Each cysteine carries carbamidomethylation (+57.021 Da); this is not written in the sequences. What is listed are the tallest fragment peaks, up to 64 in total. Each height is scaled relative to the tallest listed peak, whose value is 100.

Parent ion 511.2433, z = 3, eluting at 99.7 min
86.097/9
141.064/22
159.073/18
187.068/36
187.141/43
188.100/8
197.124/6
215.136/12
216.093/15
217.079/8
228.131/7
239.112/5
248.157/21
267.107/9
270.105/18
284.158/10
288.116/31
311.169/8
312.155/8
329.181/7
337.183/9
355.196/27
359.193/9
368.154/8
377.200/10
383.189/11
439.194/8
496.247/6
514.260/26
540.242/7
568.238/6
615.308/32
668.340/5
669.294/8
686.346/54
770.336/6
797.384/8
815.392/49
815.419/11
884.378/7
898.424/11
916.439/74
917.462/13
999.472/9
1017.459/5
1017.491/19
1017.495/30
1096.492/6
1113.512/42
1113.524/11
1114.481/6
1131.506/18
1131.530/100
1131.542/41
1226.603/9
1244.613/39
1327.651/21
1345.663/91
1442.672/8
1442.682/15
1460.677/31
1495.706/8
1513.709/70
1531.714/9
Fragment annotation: 248.157 y2 +TK | 377.200 y3 +E | 514.260 y4 +H | 615.308 y5 +T | 686.346 y6 +A | 815.392 y7 +E | 916.439 y8 +T | 1017.491 y9 +T | 1131.530 y10 +N | 1244.613 y11 +I | 1345.663 y12 +T | 1460.677 y13 +D | 187.068 b2 +AD | 288.116 b3 +T | 359.193 y3-H2O | 496.247 y4-H2O | 668.340 y6-H2O | 797.384 y7-H2O | 898.424 y8-H2O | 999.472 y9-H2O | 1113.512 y10-H2O | 1114.481 y10-NH3 | 1226.603 y11-H2O | 1327.651 y12-H2O | 1442.672 y13-H2O | 270.105 b3-H2O | 383.189 b4-H2O | 159.073 a2 | 1531.714 precursor | 239.112 int. TH | 267.107 int. HE | 311.169 int. TIN-H2O | 329.181 int. TIN | 368.154 int. THE | 439.194 int. EATH | 86.097 immonium L/I
Proposed peptide: ADTINTTEATHETK
Assignment confidence: very strong
Mods: none | Elemental formula: C62H102N18O27 | Matched intensity: 66% | Bonds covered: 12 of 13 | Measured neutral mass: 1530.708 Da | Order not fixed by the main ion series: T13-K14

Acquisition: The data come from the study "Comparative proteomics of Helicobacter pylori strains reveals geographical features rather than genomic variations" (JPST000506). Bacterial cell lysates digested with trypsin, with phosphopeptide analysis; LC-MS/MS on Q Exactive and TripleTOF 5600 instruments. Sample details: organism: Helicobacter pylori. Proteins were cut into peptides with trypsin.